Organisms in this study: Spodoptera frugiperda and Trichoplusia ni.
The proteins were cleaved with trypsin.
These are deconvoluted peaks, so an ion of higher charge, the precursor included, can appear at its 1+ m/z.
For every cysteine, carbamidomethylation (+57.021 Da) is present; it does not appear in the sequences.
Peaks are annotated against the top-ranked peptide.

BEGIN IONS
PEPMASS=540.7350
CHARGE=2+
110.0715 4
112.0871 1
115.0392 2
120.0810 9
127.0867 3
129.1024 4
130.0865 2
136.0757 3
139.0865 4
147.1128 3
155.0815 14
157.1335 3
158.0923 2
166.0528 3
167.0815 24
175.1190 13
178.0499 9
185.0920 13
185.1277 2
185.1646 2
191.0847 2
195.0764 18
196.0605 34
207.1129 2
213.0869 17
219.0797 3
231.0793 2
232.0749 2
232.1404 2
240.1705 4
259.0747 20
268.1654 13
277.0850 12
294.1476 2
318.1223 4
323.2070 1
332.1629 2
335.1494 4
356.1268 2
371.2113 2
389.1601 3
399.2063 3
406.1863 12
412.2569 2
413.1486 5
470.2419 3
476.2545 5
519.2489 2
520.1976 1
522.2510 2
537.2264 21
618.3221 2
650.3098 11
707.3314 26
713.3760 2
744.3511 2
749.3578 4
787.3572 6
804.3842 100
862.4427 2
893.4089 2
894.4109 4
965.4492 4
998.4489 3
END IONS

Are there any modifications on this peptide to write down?
Yes. Modification(s): oxidation on M2.

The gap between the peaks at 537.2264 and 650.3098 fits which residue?
Taking the difference yields 113.0834, in agreement with leucine or isoleucine (L/I), residue mass 113.0841.

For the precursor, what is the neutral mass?
First m/z − 1.00728, then × 2: 1079.455 Da.

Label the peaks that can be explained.
804.3842 (y7); 707.3314 (y6); 537.2264 (y4); 259.0747 (b2-H2O); 213.0869 (b2-CH4SO); 155.0815 (internal-PG); 268.1654 (internal-PGL); 175.1190 (y1); 277.0850 (b2); 406.1863 (y3); 650.3098 (y5); 787.3572 (y7-NH3); 413.1486 (b4-H2O); 318.1223 (y2-NH3); 335.1494 (y2); 127.0867 (internal-PG-CO); 399.2063 (internal-PGLM); 470.2419 (internal-PGLMA); 389.1601 (y3-NH3); 158.0923 (y1-NH3); 232.0749 (internal-AC); 356.1268 (b3-H2O); 520.1976 (y4-NH3); 112.0871 (imm. R-NH3)

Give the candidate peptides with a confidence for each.
1) EM[Oxidation]PGLMACR (prob. 99%)

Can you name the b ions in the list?
b2.

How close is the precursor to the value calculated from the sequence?
theoretical_mz=540.7354; error=-0.7 ppm.

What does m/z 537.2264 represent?
m/z 537.2264 is due to y4, that is, the last 4 residues (MACR), charge 1+.

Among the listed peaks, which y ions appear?
y1, y2, y3, y4, y5, y6 and y7.